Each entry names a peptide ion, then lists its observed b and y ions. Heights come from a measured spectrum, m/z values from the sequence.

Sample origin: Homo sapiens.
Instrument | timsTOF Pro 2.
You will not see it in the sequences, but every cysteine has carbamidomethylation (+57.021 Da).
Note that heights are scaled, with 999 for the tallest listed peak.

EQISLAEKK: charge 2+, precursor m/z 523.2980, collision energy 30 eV
916.5462 = 200 "y8" / 899.4833 = 116 "b8" / 788.4876 = 999 "y7" / 771.3883 = 268 "b7" / 675.4036 = 923 "y6" / 642.3457 = 172 "b6" / 588.3715 = 356 "y5" / 475.2875 = 244 "y4" / 404.2504 = 296 "y3" / 371.1925 = 332 "b3"
275.2078 = 208 "y2" / 258.1085 = 188 "b2"

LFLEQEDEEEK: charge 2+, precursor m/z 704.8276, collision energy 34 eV
1295.5637 = 260 "y10" / 1148.4954 = 311 "y9" / 1133.4998 = 130 "b9" / 1035.4113 = 908 "y8" / 906.3687 = 389 "y7" / 778.3101 = 610 "y6" / 649.2675 = 714 "y5" / 631.3450 = 558 "b5" / 534.2406 = 454 "y4" / 503.2864 = 130 "b4"
374.2438 = 999 "b3" / 261.1598 = 402 "b2"

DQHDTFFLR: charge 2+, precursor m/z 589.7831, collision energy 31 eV
1004.4472 = 89 "b8" / 935.4734 = 469 "y7" / 891.3632 = 262 "b7" / 798.4145 = 999 "y6" / 744.2947 = 179 "b6" / 683.3875 = 134 "y5" / 597.2263 = 102 "b5" / 582.3398 = 217 "y4" / 496.1786 = 160 "b4" / 435.2714 = 77 "y3"
381.1517 = 370 "b3" / 288.2030 = 220 "y2" / 244.0928 = 156 "b2"

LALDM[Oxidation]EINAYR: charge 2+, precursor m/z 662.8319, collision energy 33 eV
1211.5725 = 219 "y10" / 1140.5354 = 420 "y9" / 1027.4513 = 652 "y8" / 987.4816 = 219 "b9" / 916.4445 = 554 "b8" / 912.4244 = 451 "y7" / 802.4015 = 286 "b7" / 765.3890 = 621 "y6" / 689.3174 = 177 "b6" / 636.3464 = 518 "y5"
560.2748 = 353 "b5" / 523.2623 = 828 "y4" / 413.2395 = 225 "b4" / 409.2194 = 329 "y3" / 338.1823 = 999 "y2" / 298.2125 = 554 "b3"